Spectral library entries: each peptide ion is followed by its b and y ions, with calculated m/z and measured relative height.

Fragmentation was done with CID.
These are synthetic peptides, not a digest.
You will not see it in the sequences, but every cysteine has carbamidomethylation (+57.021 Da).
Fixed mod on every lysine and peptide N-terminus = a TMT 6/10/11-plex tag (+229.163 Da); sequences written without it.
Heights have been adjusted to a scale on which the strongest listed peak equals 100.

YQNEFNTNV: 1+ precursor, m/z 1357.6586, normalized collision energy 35
393.23	4	b1
521.29	19	b2
635.34	26	b3
764.38	76	b4
911.45	69	b5
965.43	3	y8
1025.49	92	b6
1126.54	64	b7
1240.58	100	b8

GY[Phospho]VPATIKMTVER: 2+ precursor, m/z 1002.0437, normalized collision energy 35
496.79	2	y6++
504.28	11	y4
530.22	25	b2
553.33	2	y7++
629.29	38	b3
635.32	15	y5
684.89	32	b8++
687.90	17	y10++
726.34	3	b4
737.44	5	y11++
750.41	11	b9++
797.38	32	b5
800.93	16	b10++
850.47	12	b11++
898.43	17	b6
914.99	40	b12++
992.58	91	y6
1105.66	24	y7
1206.71	22	y8
1277.74	7	y9
1368.77	7	b8
1374.80	100	y10
1473.87	6	y11
1499.81	4	b9
1699.93	3	b11
1828.97	19	b12

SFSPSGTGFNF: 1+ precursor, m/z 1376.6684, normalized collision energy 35
464.27	10	b2
551.30	22	b3
642.29	1	y6
648.36	2	b4
729.32	2	y7
735.39	14	b5
792.41	10	b6
826.37	41	y8
893.46	27	b7
913.41	12	y9
950.48	19	b8
1060.47	5	y10
1097.55	40	b9
1211.59	100	b10

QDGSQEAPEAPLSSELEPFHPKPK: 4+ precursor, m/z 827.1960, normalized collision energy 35
376.28	1	y1
436.94	4	y7+++
464.32	15	y4++
473.26	4	b2
479.96	2	y8+++
530.28	5	b3
532.85	3	y5++
589.68	3	y11+++
617.31	5	b4
618.69	4	y12+++
654.91	34	y7++
656.38	1	y13+++
688.73	55	y14+++
712.41	18	y15+++
719.43	12	y8++
745.37	2	b5
775.98	24	y9++
787.78	67	y17+++
811.46	12	y18+++
840.50	7	y10++
874.41	7	b6
884.01	25	y11++
927.64	33	y4
945.45	67	b7
984.07	3	y13++
1032.60	100	y14++
1064.70	2	y5
1068.12	9	y15++
1132.64	2	y16++
1171.54	5	b9
1181.16	22	y17++
1190.07	6	b20++
1242.58	21	b10
1308.82	2	y7
1452.72	2	b12

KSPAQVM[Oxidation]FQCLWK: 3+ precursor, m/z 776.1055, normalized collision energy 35
376.28	70	y1
421.78	10	b4++
485.81	50	b5++
535.34	60	b6++
562.36	100	y2
608.86	60	b7++
674.46	10	b2
675.44	50	y3
682.39	50	b8++
746.42	90	b9++
826.44	60	b10++
835.47	50	y4
882.98	60	b11++
963.53	30	y5
970.61	10	b5
976.02	40	b12++
1069.68	10	b6
1110.60	30	y6
1257.63	10	y7